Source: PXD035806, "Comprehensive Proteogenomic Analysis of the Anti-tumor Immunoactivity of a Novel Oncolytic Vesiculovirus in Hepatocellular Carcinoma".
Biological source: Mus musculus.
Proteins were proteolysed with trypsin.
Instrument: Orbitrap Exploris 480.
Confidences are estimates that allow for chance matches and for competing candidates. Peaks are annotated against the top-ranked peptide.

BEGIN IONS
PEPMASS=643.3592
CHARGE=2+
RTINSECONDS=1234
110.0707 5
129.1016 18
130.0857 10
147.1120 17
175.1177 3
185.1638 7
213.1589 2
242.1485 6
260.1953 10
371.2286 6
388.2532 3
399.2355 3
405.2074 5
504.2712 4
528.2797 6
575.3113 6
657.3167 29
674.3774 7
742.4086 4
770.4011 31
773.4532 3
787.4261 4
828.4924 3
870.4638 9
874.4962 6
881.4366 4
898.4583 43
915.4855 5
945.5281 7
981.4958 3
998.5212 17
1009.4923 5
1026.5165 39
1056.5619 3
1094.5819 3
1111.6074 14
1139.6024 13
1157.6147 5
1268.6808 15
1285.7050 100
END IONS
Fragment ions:
147.1120  y1
260.1953  y2
388.2532  y3
399.2355  b3
528.2797  b4
657.3167  b5
770.4011  b6
898.4583  b7
1026.5165  b8
1139.6024  b9
129.1016  y1-H2O
130.0857  y1-NH3
371.2286  y3-NH3
881.4366  b7-NH3
1009.4923  b8-NH3
742.4086  a6
870.4638  a7
998.5212  a8
1111.6074  a9
1285.7050  p
242.1485  internal-LQ
What it could be:
#1 RLEEELQQLK, probability 99%
Modifications: none; Error: +0.1 ppm; Share of listed intensity explained: 80%; Cleavages seen: 7 of 9; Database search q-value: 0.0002; Protein match: Cytoskeleton-associated protein 4 (Ckap4, Q8BMK4); Location: 352-361; Taxon: Mus musculus; Residues the ladder does not order: R1-E3
Further peaks fit a co-eluting peptide: VLQATVVAVGSGGK/2 at m/z 643.38, with b2 213.1589, y5 405.2074, y6 504.2712, y7 575.3113, y8 674.3774, y9 773.4532, y10 874.4962, y11 945.5281